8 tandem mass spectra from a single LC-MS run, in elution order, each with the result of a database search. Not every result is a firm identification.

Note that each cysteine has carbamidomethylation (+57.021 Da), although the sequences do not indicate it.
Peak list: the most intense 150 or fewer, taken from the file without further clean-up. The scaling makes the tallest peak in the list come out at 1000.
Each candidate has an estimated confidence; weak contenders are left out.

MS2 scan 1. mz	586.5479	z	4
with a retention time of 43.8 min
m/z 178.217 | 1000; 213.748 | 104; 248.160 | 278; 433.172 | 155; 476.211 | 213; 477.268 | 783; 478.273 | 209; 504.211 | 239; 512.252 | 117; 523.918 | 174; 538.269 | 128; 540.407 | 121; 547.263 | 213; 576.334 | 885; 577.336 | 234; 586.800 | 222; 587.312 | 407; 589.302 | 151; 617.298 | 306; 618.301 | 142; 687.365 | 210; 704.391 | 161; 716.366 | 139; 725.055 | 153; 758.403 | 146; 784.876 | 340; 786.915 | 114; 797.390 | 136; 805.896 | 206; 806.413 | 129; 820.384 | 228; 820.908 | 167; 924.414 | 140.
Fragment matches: 248.160 = y2 +TK, 477.268 = y4 +TQ, 576.334 = y5 +V, 704.391 = y6 +Q, 687.365 = y18+++, 504.211 = b5, 617.298 = b6 +I, 716.366 = b7 +V, 784.876 = b14++, 820.384 = b15++ +A, 547.263 = b15+++, 758.403 = y7-NH3, 805.896 = y14-NH3++, 476.211 = a5, 433.172 = internal PDGY, 478.273 = y4 13C, 577.336 = y5 13C, 618.301 = b6 13C
Possible peptides:
* APDGYIVK(+114.04)SQHSGNAQVTQTK, 0.90

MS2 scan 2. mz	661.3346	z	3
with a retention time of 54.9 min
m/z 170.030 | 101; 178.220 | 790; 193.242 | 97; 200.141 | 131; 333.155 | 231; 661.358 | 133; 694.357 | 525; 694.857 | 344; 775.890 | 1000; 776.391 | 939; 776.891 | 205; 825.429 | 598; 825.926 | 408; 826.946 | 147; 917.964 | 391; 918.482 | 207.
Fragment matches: 694.357 = y11++, 775.890 = y12++ +Y, 825.429 = y13++ +V, 917.964 = y15++ +GQ, 333.155 = b3 +FGQ, 694.857 = y11++ 13C, 776.391 = y12++ 13C, 776.891 = y12++ 13C2, 825.926 = y13++ 13C
Possible peptides:
* FGQVYTEAK(+114.04)RPPGFDR, 0.90

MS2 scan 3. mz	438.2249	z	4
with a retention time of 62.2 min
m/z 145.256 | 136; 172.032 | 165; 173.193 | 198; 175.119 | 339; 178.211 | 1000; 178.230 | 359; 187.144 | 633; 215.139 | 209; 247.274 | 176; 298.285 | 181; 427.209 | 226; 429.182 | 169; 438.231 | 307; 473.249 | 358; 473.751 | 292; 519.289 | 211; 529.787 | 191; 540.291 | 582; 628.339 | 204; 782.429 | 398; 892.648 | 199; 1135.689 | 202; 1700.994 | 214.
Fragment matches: 175.119 = y1 +R, 427.209 = y3 +HD, 540.291 = y4 +L, 782.429 = y5 +K(+114.04), 473.249 = y6++ +Y, 529.787 = y7++ +L, 215.139 = b2 +TL, 628.339 = y9-H2O++, 187.144 = a2, 519.289 = internal LYK(+114.04), 473.751 = y6++ 13C
Possible peptides:
* TLMMNTLYK(+114.04)LHDR, 0.99

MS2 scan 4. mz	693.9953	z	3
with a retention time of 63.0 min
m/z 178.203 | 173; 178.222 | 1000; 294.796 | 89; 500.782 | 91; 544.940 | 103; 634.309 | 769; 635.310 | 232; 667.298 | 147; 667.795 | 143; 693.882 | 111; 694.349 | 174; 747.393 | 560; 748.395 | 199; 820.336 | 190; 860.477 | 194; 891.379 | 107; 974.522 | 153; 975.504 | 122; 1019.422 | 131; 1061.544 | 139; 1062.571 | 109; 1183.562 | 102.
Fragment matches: 634.309 = y4, 747.393 = y5 +L, 860.477 = y6 +L, 974.522 = y7 +N, 1061.544 = y8 +S, 820.336 = b7, 891.379 = b8 +A, 1019.422 = b9 +Q, 635.310 = y4 13C, 748.395 = y5 13C
Possible peptides:
* MPDFNSQAQSNLLGK(+114.04)CR, 0.90

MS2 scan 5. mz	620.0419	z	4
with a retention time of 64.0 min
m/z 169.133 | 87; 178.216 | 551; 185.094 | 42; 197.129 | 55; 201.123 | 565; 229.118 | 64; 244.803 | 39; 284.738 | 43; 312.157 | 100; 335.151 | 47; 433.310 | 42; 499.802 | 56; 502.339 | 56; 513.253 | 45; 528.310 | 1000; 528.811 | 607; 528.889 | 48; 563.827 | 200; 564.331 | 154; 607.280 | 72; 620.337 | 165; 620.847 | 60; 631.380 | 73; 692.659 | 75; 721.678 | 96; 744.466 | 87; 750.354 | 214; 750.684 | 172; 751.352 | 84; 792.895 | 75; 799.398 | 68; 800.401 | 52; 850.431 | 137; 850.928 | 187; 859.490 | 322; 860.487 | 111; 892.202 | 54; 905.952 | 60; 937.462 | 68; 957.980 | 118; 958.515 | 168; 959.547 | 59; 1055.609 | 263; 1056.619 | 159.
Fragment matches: 335.151 = y2 +CR, 799.398 = y6, 850.431 = y13++, 957.980 = y15++ +SQ, 750.354 = y18+++ +SSC, 229.118 = b2 +DI, 905.952 = y14-NH3++, 201.123 = a2, 750.684 = y18+++ 13C, 800.401 = y6 13C, 850.928 = y13++ 13C
Possible peptides:
* DISSCSQGIK(+114.04)HVDHFGFICR, 0.90

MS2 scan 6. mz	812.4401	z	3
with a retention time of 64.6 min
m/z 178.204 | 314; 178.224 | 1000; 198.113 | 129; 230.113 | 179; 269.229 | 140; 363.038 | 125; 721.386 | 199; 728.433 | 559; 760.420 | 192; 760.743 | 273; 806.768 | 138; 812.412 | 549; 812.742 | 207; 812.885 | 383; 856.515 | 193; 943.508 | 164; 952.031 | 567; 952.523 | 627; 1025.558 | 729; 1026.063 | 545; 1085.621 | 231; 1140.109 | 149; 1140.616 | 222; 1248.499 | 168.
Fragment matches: 728.433 = y6, 856.515 = y7 +K, 1085.621 = y9 +QT, 952.031 = y15++, 1025.558 = y16++ +F, 1140.109 = y18++ +TQ, 943.508 = y15-NH3++, 806.768 = precursor-NH3+++, 230.113 = internal TQ, 1026.063 = y16++ 13C, 1140.616 = y18++ 13C
Possible peptides:
* GVTQFGNK(+114.04)YIQQTKPLTLER, 0.90

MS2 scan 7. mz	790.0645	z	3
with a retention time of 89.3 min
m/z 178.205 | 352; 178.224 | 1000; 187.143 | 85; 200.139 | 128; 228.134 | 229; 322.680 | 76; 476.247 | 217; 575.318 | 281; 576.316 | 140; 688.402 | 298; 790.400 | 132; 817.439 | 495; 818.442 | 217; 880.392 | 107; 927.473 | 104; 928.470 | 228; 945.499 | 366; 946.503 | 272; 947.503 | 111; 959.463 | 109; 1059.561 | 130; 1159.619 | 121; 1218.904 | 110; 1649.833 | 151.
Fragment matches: 476.247 = y4, 575.318 = y5 +V, 688.402 = y6 +L, 817.439 = y7 +E, 945.499 = y8 +Q, 1159.619 = y10 +TL, 228.134 = b2 +LN, 880.392 = b6, 927.473 = y8-H2O, 928.470 = y8-NH3, 200.139 = a2, 576.316 = y5 13C, 818.442 = y7 13C, 946.503 = y8 13C, 947.503 = y8 13C2
Possible peptides:
* LNSYK(+114.04)CITDTLQELVNQSK, 0.90

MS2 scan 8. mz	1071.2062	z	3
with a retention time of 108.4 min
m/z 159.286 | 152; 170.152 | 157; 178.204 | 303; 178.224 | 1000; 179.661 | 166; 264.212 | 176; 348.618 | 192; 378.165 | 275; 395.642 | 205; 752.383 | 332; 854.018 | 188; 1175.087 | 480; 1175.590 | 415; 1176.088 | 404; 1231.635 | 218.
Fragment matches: 752.383 = y6, 1175.087 = y20++, 1231.635 = y21++ +L, 378.165 = b3 +VDY, 1175.590 = y20++ 13C, 1176.088 = y20++ 13C2
Possible peptides:
* VDYLMQLPVAMEAATNK(+114.04)DELIAYELTR, 0.60
* something unlisted, 0.40

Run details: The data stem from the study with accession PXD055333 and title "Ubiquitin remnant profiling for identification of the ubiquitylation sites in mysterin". Species: Homo sapiens. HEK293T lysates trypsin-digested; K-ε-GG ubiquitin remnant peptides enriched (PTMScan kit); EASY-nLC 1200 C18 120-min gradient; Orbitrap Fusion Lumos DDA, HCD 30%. The enzyme used for digestion was trypsin. Run on Orbitrap Fusion Lumos, fragmented with HCD.